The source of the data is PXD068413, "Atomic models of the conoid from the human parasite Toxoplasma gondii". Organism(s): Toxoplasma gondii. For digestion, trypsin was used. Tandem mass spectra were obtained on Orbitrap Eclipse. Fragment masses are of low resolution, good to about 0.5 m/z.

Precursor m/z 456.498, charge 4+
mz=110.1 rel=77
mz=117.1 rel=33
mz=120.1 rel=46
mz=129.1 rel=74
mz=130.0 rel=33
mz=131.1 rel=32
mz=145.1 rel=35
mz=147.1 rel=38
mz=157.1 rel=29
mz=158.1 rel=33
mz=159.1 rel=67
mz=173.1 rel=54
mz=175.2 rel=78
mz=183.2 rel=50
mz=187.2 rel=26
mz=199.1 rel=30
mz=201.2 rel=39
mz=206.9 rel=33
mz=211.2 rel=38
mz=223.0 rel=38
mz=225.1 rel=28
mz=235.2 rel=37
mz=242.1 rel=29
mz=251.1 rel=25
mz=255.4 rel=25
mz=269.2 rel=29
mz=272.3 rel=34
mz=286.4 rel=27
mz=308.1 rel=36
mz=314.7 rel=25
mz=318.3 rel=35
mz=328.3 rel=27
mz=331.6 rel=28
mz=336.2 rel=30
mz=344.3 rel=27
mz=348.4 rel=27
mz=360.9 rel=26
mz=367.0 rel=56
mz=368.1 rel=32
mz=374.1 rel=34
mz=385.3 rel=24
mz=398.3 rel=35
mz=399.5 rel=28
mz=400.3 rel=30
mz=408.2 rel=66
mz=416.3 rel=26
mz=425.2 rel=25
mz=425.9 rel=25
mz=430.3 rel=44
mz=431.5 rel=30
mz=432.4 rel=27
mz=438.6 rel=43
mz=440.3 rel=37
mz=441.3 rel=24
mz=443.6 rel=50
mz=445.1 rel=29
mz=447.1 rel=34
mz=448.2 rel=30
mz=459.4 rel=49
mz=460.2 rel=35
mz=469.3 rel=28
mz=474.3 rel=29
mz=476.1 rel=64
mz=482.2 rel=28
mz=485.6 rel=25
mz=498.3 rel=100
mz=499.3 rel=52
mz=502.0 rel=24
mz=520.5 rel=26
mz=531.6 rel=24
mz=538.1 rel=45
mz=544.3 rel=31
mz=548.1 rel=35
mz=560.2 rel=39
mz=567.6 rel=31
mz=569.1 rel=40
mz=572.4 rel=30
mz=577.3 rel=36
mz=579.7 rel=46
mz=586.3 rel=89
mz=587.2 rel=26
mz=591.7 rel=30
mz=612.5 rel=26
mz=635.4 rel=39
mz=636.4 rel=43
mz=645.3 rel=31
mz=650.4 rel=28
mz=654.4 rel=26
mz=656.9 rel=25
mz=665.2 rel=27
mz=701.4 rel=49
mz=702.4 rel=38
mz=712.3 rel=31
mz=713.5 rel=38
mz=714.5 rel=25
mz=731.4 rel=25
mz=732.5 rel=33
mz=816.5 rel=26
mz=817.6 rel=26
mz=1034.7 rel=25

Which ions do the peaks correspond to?
175.2 → y1 +R
272.3 → y2 +P
385.3 → y3 +L
498.3 → y4 +L
635.4 → y5 +H
732.5 → y6 +P
1034.7 → y10
586.3 → y11++ +H
531.6 → y15+++
145.1 → b2 +SG
157.1 → y1-H2O
654.4 → b14-H2O++
117.1 → a2
474.3 → y9++ or b10++
110.1 → immonium H

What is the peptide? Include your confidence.
SGSLGHLHSAGSPHLLPR
Est. probability: 0.99
Close rivals: none close

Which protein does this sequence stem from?
RNA recognition motif-containing protein (TGME49_265250, S8EZA8), residues 370 to 387.

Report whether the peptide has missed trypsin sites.
None present.

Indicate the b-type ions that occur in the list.
b2.

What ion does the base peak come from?
The peak at m/z 498.3 comes from y4, that is, the last 4 residues (LLPR), charge 1+.